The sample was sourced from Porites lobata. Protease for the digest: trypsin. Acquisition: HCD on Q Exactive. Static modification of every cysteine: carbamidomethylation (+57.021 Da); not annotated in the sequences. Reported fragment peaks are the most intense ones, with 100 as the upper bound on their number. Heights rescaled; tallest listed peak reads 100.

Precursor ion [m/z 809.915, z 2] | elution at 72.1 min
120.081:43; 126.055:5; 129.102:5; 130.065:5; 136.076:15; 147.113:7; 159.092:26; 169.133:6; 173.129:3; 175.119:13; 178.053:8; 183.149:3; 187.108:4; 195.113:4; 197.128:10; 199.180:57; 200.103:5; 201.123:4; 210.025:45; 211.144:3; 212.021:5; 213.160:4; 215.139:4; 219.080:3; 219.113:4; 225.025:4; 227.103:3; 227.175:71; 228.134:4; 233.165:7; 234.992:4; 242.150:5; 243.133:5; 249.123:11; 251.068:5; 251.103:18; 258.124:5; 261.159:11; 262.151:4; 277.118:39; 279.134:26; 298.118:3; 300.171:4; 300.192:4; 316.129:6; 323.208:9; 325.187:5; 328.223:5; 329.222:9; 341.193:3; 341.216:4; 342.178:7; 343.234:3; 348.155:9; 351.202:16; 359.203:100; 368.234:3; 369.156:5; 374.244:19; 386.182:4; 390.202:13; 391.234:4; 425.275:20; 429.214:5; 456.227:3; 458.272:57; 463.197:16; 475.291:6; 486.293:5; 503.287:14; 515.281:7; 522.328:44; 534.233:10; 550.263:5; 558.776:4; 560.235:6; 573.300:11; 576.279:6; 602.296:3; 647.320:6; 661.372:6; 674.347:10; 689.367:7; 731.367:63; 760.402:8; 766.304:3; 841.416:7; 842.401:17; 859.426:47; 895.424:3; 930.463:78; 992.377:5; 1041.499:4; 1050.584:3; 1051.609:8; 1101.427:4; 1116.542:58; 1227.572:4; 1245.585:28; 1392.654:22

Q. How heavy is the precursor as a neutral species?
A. 1617.815 Da [(m/z − 1.00728) × 2].

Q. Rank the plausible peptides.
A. LLFEWAQGTDVPSR
Probability correct: 99%

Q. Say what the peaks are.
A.
359.203	y3
930.463	y9
227.175	b2
731.367	y7
1116.542	y10
199.180	a2
458.272	y4
859.426	y8
120.081	imm F
277.118	int. FE
1245.585	y11
159.092	imm W
1392.654	y12
374.244	b3
842.401	y8-NH3
463.197	int. FEW
503.287	b4
390.202	int. LFE
175.119	y1
249.123	int. FE-CO
261.159	int. LF
573.300	y5
674.347	y6
534.233	int. FEWA
197.128	int. VP
760.402	b6
233.165	int. LF-CO
342.178	y3-NH3
689.367	b5
841.416	y8-H2O
169.133	int. VP-CO
475.291	a4
576.279	int. LFEW
661.372	a5
316.129	int. EW
200.103	int. AQ
550.263	y10-NH3^2+
258.124	int. WA
386.182	int. WAQ
1227.572	y11-H2O
262.151	y2
558.776	y10^2+
341.193	y3-H2O
298.118	int. EW-H2O

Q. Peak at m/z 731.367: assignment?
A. m/z 731.367: y7, the last 7 residues (GTDVPSR), charge 1+.